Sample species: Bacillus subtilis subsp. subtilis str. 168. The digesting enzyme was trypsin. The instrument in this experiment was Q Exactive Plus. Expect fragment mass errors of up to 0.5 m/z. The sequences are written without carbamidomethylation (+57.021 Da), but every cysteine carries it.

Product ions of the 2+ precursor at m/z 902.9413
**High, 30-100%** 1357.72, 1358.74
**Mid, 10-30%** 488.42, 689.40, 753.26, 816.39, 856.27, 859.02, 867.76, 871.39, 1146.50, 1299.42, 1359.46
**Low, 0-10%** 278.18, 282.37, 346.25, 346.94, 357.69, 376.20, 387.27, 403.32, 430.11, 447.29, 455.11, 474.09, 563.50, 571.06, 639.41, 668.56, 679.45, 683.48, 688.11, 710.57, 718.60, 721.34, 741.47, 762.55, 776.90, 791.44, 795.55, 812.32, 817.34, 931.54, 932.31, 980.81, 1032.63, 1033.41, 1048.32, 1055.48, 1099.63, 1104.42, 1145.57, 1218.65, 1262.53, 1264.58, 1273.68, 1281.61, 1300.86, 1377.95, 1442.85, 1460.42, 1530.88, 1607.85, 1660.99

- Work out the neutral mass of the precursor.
  It is 1803.868 Da, since (m/z − 1.00728) × 2 gives that value.

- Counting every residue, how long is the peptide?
  17 residues long.

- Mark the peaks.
  y3 +AQK	346.25
y5 +AA	488.42
y8 +QTV	816.39
y9 +D	931.54
y10 +T	1032.63
y11 +L	1145.57
y13 +PD	1357.72
y13^2+	679.45
y14^2+ +M(ox)	753.26
y16^2+ +QT	867.76
b11	1218.65
b15	1530.88
b4-H2O	430.11
b8-H2O	856.27
b10-H2O	1099.63
b12-H2O	1299.42
y8 13C	817.34
y13 13C	1358.74

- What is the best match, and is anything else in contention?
    AQTM(ox)PDLTDQTVAAAQK (0.99)

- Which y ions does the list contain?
  y3, y5, y8, y9, y10, y11, y13, y14 and y16.

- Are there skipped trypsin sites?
  There are none.

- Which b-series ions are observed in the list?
  b11 and b15.